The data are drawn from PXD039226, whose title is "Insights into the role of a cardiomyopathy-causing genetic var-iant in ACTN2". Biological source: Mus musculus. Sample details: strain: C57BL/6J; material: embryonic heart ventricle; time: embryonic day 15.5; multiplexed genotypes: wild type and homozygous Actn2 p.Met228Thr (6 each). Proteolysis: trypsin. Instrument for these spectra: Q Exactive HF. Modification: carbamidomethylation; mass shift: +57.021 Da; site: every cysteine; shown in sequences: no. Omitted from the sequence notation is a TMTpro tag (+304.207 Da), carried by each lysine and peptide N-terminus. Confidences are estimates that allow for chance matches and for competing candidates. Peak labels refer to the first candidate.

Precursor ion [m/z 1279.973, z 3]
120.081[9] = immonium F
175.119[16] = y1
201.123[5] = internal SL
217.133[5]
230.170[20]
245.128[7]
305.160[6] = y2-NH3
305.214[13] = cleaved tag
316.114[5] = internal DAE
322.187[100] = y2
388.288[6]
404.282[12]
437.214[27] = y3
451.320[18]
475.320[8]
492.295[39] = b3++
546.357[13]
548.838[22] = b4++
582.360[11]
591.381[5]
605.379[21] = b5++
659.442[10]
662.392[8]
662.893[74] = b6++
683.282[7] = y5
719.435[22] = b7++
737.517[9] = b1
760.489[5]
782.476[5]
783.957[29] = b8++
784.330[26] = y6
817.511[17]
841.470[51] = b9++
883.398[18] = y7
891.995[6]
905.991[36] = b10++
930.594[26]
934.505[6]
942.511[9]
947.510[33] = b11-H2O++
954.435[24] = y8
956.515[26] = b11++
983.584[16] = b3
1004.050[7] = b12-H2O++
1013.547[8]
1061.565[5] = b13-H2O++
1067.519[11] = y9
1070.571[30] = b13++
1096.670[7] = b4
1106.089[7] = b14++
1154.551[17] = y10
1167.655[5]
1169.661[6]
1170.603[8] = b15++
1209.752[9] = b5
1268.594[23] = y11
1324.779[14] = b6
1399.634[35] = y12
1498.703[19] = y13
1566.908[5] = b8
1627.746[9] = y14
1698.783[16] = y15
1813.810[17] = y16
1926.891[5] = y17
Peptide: KMDLIDLEDETIDAEVMNSLAVTMDDFR
Chance of being right: 99%
Could also be: none close
Modifications: only the fixed ones | Formula: C152[13C]14H271N35[15N]4O57S3 | Bond coverage: 25 of 27 | From protein: Transitional endoplasmic reticulum ATPase (Vcp, Q01853) | Position in protein: 426-453 | Taxon: Mus musculus | Neutral mass: 3836.897 Da | Order taken from the database: M2-D3, M24-D25